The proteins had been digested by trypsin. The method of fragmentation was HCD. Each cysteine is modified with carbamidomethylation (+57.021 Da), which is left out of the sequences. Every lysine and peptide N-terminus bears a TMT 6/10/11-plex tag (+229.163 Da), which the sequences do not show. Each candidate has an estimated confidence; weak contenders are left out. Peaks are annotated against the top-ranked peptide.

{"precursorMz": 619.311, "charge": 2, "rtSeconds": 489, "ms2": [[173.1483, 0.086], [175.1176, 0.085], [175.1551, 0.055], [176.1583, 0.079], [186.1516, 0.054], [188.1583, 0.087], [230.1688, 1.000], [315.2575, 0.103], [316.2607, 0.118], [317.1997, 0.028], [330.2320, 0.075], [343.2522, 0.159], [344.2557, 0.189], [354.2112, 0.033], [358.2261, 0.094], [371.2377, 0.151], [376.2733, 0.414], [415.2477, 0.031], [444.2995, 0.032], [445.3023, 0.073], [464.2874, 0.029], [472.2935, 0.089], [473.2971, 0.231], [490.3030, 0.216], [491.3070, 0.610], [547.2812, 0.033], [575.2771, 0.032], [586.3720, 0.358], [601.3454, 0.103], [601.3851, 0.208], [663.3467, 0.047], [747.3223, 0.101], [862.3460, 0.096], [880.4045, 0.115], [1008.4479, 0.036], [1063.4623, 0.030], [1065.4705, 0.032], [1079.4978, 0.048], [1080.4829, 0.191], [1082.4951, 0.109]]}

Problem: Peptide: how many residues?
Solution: Residues: 7.

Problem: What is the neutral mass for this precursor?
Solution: Taking the proton mass 1.00728 off the m/z and then multiplying by 2 gives 1236.607 Da.

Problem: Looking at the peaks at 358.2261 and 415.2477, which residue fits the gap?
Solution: The residue matching the gap of 57.0216 is glycine (G), residue mass 57.0215.

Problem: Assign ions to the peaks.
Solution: 230.1688 is tag ion | 330.2320 is a1 | 358.2261 is b1 | 376.2733 is y1 | 415.2477 is b2 | 547.2812 is a3 | 575.2771 is b3 | 663.3467 is y4 | 747.3223 is b5 | 862.3460 is b6 | 880.4045 is y6

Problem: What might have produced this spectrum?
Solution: QGCGDDK
How sure: firm, 99%

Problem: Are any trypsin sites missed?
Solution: Missed cleavages: none.

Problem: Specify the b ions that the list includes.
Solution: b1, b2, b3, b5 and b6.

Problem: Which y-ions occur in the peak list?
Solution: y1, y4 and y6.